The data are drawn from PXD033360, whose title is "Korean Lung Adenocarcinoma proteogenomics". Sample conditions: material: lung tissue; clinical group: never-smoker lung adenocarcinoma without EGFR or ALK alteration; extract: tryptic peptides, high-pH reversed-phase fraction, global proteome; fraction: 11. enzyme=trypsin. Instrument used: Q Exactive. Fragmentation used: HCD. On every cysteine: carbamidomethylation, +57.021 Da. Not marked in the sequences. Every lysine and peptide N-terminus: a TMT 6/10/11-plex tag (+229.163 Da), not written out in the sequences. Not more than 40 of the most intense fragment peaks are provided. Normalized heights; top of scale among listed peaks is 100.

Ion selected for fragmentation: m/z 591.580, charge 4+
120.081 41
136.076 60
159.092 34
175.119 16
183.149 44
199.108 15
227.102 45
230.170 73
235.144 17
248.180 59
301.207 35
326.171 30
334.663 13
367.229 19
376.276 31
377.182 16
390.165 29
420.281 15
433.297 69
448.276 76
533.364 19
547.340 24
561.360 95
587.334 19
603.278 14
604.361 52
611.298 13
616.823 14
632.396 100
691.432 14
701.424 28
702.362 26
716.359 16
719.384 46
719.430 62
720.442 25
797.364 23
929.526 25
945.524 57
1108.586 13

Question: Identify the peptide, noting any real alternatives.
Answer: AFLASPEYVNLPIN[Deamidated]GNGK (0.99)

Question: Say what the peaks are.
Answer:
mz,ion
120.08,Imm-F
136.08,Imm-Y
199.11,internal-PE-CO
227.10,internal-PE
230.17,cleaved tag
301.21,b_1
326.17,internal-PIN[Deamidated]
376.28,y_1
377.18,internal-YVN
390.17,internal-PEY
420.28,a_2
433.30,y_2
448.28,b_2
533.36,a_3
547.34,y_3
561.36,b_3
603.28,internal-PEYVN
604.36,y_4
632.40,b_4
691.43,a_5
701.42,b_5-H2O
702.36,y_5-NH3
716.36,internal-PEYVNL
719.38,y_5
719.43,b_5
929.53,y_7
945.52,b_7
1108.59,b_8

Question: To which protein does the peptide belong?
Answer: Glutathione S-transferase P (GSTP1, P09211), residues 192 to 209.

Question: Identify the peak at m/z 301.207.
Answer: m/z 301.207 is labelled b_1, which refers to the first residue (A), charge 1+.

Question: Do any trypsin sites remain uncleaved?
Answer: It has none.